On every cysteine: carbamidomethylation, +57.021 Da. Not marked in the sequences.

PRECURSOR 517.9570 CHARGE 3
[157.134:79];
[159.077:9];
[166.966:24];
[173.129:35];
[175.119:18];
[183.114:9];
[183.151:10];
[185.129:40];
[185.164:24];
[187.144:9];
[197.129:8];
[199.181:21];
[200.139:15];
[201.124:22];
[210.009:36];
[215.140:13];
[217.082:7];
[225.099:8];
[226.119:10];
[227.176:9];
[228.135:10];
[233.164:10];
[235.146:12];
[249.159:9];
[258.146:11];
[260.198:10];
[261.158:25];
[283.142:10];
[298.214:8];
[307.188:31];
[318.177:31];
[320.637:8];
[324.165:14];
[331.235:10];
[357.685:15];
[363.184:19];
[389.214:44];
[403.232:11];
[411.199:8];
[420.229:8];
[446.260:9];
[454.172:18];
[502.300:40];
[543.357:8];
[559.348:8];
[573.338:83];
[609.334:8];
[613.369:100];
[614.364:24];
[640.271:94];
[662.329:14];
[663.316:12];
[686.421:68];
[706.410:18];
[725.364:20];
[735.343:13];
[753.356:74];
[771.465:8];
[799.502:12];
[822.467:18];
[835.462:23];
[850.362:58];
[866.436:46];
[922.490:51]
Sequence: SVHSNDIIIALAGNK (confident)
Modifications: none; Chemical formula: C67H114N20O22; Calculated mass: 1550.8417 Da; Intensity explained: 37%; Backbone bonds with an ion: 10 of 14; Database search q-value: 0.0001; Measured neutral mass: 1550.849 Da; Order not fixed by the main ion series: S1-H3, N5-D6, N14-K15
Peak identities: 261.158: y2; 298.214: int. IIA; 318.177: y3; 320.637: b6(2+); 324.165: b3; 389.214: y4; 411.199: b4; 502.300: y5; 573.338: y6; 609.334: b12-NH3(2+); 640.271: b6; 686.421: y7; 735.343: b7-H2O; 753.356: b7; 799.502: y8; 866.436: b8

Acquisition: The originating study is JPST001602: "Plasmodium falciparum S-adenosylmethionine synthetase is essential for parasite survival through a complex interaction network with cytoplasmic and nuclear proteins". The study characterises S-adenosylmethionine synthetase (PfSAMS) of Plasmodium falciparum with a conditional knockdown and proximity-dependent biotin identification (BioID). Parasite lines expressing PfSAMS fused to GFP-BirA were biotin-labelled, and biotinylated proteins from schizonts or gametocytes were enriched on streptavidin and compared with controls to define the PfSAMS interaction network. Recorded for this sample: organism: Plasmodium falciparum; strain: NF54; extract: streptavidin pull-down of biotinylated proteins; method: nanoLC-MS/MS Orbitrap Exploris 480 DDA positive mode. The digesting enzyme was trypsin. MS/MS fragmentation: HCD.